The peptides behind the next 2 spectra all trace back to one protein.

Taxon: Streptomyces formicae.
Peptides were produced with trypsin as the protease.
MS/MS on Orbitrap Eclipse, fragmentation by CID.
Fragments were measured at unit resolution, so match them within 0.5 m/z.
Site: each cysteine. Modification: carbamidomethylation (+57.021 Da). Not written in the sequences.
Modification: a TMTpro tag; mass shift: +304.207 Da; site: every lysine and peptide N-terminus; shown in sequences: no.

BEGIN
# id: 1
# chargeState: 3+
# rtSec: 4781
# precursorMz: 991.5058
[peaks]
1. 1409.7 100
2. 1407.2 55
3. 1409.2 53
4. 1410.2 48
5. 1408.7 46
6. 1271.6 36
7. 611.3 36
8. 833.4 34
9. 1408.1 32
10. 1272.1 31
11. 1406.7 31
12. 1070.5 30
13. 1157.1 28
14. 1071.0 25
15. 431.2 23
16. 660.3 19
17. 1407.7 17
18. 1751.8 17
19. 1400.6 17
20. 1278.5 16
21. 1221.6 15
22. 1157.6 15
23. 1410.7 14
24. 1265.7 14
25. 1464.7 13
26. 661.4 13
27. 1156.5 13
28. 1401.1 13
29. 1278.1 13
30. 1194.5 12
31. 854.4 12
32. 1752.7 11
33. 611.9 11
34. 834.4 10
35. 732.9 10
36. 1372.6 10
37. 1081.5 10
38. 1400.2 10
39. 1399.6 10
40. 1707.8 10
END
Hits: {"LNEGDFTIAGWGADKEGGDQQR": "99%"}
Marked peaks: b19²⁺ (1271.6); y8²⁺ (611.3); b5 (833.4); y17²⁺ (1070.5); y3 (431.2); y6 (660.3); y10 (1407.7); b14 (1751.8); y21²⁺ (1278.5); y8 (1221.6); b16²⁺ (1157.6); b9 (1265.7); y11 (1464.7); y19²⁺ (1156.5); b8 (1194.5); y13²⁺ (854.4); b14 isotope (1752.7); b5 isotope (834.4); y11²⁺ (732.9); b7 (1081.5); b21²⁺ (1400.2); y13 (1707.8)

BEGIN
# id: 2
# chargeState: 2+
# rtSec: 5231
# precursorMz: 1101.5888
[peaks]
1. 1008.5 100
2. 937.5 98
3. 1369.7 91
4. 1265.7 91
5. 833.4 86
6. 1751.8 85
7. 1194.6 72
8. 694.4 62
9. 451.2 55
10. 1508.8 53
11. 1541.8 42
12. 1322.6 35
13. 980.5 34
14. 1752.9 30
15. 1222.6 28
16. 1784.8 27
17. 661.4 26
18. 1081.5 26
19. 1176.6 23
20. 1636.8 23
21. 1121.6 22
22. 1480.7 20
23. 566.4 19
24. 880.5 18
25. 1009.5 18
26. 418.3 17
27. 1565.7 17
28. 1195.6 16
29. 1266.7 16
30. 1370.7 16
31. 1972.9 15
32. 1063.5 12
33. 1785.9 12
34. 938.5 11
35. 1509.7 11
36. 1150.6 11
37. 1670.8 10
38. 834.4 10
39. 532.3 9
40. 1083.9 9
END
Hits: {"LNEGDFTIAGWGADK": "99%"}
Marked peaks: y7 (1008.5); y6 (937.5); y10 (1369.7); b9 (1265.7); b5 (833.4); b14 (1751.8); b8 (1194.6); y4 (694.4); y1 (451.2); b11 (1508.8); y12 (1541.8); b10 (1322.6); b6 (980.5); b14 isotope (1752.9); y9 (1222.6); y14 (1784.8); b3 (661.4); b7 (1081.5); b8-H2O (1176.6); b13 (1636.8); y8 (1121.6); a11 (1480.7); y2 (566.4); y5 (880.5); y7 isotope (1009.5); b1 (418.3); b12 (1565.7); b8 isotope (1195.6); b9 isotope (1266.7); y10 isotope (1370.7); b7-H2O (1063.5); y14 isotope (1785.9); y6 isotope (938.5); b11 isotope (1509.7); y13 (1670.8); b5 isotope (834.4); b2 (532.3)

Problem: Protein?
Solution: Trypsin-like protease (KY5_1984c, A0A291Q5W9).

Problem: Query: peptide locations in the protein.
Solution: LNEGDFTIAGWGADK (159-173), LNEGDFTIAGWGADKEGGDQQR (159-180).

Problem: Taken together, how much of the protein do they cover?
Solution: Coverage 8% (22/277 residues).